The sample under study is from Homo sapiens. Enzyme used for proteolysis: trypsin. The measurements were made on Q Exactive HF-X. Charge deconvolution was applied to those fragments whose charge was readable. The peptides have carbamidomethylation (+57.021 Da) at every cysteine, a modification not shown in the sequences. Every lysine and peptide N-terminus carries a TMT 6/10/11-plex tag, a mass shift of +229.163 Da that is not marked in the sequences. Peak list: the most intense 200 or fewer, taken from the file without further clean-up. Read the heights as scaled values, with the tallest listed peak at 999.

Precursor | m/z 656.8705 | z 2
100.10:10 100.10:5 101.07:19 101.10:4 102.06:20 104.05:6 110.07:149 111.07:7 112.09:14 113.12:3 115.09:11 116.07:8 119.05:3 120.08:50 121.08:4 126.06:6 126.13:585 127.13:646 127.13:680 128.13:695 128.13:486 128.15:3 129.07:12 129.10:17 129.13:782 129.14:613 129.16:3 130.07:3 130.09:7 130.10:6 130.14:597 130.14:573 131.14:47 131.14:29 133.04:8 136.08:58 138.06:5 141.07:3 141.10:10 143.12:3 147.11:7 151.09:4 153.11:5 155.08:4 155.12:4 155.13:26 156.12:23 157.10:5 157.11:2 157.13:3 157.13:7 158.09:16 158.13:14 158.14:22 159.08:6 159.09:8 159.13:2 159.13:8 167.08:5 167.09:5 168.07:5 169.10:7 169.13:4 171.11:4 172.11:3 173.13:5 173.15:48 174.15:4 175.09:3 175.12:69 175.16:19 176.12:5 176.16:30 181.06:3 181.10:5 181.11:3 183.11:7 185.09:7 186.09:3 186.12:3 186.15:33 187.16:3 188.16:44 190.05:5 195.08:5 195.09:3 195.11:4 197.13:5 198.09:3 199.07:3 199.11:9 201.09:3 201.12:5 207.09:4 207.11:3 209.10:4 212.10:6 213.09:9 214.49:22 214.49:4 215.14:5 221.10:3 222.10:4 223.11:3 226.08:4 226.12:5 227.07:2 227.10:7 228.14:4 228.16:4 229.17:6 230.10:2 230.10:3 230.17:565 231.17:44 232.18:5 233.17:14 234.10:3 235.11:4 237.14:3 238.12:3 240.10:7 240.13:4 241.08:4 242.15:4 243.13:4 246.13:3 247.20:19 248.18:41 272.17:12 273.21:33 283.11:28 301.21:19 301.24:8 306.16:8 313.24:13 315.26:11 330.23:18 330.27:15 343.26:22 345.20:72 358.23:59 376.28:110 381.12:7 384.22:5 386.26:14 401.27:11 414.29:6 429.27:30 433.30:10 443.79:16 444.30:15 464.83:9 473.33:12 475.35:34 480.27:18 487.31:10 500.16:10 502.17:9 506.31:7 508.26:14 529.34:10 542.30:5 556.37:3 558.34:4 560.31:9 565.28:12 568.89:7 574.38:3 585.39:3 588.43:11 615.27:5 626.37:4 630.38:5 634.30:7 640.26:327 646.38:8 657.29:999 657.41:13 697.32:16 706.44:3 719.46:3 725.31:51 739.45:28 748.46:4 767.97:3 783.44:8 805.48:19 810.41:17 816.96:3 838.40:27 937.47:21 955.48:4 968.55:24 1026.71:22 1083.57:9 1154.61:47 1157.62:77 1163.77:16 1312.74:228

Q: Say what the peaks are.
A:
m/z 376.28: y1 +K
m/z 475.35: y2 +V
m/z 588.43: y3 +I
m/z 748.46: y4 +C
m/z 805.48: y5 +G
m/z 968.55: y6 +Y
m/z 345.20: b1 +D
m/z 508.26: b2 +Y
m/z 565.28: b3 +G
m/z 725.31: b4 +C
m/z 838.40: b5 +I
m/z 937.47: b6 +V
m/z 480.27: a2
m/z 697.32: a4
m/z 810.41: a5
m/z 1312.74: p
m/z 133.04: immonium C(cam)
m/z 136.08: immonium Y
m/z 230.17: whole tag
m/z 126.13: reporter ion
m/z 127.13: reporter ion
m/z 127.13: reporter ion
m/z 128.13: reporter ion
m/z 128.13: reporter ion
m/z 129.13: reporter ion
m/z 129.14: reporter ion
m/z 130.14: reporter ion
m/z 130.14: reporter ion
m/z 131.14: reporter ion
m/z 131.14: reporter ion
m/z 231.17: whole tag M+1
m/z 232.18: whole tag M+2

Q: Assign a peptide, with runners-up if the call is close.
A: DYGCIVK (0.98)